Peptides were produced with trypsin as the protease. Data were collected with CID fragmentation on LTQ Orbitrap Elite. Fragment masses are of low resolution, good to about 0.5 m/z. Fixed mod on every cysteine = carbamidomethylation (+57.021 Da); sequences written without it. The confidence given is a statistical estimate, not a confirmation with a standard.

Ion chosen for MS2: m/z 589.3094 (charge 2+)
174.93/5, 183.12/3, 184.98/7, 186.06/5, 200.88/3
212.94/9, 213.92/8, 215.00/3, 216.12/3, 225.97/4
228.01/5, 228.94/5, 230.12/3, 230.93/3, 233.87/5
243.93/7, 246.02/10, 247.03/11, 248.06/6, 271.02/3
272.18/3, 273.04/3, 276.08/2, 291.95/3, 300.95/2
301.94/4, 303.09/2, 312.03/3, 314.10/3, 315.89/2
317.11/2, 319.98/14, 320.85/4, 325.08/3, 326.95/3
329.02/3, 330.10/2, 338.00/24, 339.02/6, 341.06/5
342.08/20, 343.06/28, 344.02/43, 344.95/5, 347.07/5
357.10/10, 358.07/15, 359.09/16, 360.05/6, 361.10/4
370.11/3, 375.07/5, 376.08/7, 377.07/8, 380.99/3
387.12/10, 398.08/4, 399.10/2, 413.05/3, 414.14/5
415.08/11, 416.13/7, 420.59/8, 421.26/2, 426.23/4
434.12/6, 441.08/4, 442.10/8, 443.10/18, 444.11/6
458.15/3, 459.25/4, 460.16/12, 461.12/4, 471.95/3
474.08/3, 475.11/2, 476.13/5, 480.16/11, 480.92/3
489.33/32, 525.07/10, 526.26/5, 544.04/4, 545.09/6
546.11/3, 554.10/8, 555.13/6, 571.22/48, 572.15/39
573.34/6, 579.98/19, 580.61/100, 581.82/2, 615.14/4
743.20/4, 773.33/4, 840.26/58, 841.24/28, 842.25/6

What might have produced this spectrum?
EAHPQAQLQR, near certain, 99%

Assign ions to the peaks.
parent-H2O(2+) at 580.61, y7 at 840.26, y8(2+) at 489.33, y7 iso1 at 841.24, b3 at 338.00, b3-H2O at 319.98, y9(2+) at 525.07, b2-H2O at 183.12

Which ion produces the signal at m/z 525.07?
m/z 525.07 is labelled y9(2+), which refers to the last 9 residues (AHPQAQLQR), charge 2+.

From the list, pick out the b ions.
b3.

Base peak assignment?
You are looking at parent-H2O(2+) at m/z 580.61, which corresponds to the whole peptide after loss of water.

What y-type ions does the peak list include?
y7, y8 and y9.